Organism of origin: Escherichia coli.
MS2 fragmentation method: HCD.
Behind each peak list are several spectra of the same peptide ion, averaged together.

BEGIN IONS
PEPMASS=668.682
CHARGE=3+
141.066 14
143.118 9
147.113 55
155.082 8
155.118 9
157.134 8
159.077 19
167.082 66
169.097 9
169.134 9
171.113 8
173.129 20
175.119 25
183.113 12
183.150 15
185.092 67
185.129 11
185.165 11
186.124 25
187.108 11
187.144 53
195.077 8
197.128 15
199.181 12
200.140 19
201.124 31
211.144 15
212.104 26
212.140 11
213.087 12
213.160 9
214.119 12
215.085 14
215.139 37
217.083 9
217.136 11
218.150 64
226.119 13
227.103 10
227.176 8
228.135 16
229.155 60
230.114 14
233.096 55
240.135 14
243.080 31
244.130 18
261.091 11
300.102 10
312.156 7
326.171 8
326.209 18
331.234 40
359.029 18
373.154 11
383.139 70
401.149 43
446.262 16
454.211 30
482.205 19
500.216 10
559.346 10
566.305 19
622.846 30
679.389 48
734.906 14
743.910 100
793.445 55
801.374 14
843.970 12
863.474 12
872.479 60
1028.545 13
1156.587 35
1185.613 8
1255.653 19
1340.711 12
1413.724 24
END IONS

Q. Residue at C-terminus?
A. Lysine (K).

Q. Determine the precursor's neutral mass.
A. A neutral mass of 2003.024 Da follows from (m/z − 1.00728) × 3.

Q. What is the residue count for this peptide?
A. Number of residues: 18.

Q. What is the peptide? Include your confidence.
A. EMGTVELLTREGEIDIAK - 0.99

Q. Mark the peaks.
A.
| m/z | ion |
|---|---|
| 141.066 | GT-H2O internal |
| 147.113 | y1 |
| 157.134 | IA-CO internal |
| 159.077 | GT internal |
| 185.129 | IA internal |
| 187.144 | LT-CO internal |
| 197.128 | LT-H2O internal |
| 199.181 | LL-CO internal |
| 200.140 | y2-H2O |
| 201.124 | y2-NH3 |
| 215.139 | LT internal |
| 218.150 | y2 |
| 227.176 | LL internal |
| 233.096 | a2 |
| 243.080 | b2-H2O |
| 261.091 | b2 |
| 300.102 | b3-H2O |
| 331.234 | y3 |
| 401.149 | b4-H2O |
| 446.262 | y4 |
| 500.216 | b5-H2O |
| 559.346 | y5 |
| 566.305 | y10(2+) |
| 622.846 | y11(2+) |
| 679.389 | y12(2+) |
| 734.906 | y13-H2O(2+) |
| 743.910 | y13(2+) |
| 793.445 | y14(2+) |
| 843.970 | y15(2+) |
| 863.474 | y16-H2O(2+) |
| 872.479 | y16(2+) |

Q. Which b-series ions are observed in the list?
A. b2.

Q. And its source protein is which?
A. RNA polymerase sigma factor RpoD (rpoD, P00579), residues 104 to 121.